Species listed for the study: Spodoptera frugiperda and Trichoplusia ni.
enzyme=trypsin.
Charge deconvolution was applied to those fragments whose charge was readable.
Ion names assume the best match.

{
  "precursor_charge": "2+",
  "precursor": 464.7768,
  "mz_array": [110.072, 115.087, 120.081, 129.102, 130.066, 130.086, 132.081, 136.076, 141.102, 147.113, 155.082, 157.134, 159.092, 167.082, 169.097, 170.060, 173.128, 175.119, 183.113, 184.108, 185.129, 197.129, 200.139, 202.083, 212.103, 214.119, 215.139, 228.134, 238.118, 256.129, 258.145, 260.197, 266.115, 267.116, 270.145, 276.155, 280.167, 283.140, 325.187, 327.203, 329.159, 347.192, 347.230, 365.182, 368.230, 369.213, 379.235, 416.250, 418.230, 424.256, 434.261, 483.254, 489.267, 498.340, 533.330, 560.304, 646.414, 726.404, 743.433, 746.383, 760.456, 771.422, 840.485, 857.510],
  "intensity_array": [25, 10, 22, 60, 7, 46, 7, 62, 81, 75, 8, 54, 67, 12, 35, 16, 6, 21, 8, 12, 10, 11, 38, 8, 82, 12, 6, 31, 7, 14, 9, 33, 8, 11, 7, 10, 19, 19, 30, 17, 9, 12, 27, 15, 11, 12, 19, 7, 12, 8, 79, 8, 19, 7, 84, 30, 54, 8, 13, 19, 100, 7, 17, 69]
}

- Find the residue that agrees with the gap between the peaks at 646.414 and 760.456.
  The spacing of 114.042 matches asparagine (N), whose residue mass is 114.043.

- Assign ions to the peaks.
  y1: 147.113
y2: 260.197
y3: 347.230
y4: 434.261
y5: 533.330
y6: 646.414
y7: 760.456
y8: 857.510
b2: 169.097
b3: 283.140
y1-H2O: 129.102
y1-NH3: 130.086
y4-H2O: 416.250
y7-NH3: 743.433
y8-NH3: 840.485
b3-NH3: 266.115
a2: 141.102
internal-PN-CO: 184.108
internal-NI-CO: 200.139
internal-PN: 212.103
internal-NI: 228.134
internal-PNI: 325.187
internal-NIV: 327.203
internal-PNIV: 424.256

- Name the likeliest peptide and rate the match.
  APNIVSSLK
Assignment confidence: 99%
Alternatives: nothing close

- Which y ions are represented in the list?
  y1, y2, y3, y4, y5, y6, y7 and y8.

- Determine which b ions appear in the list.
  b2 and b3.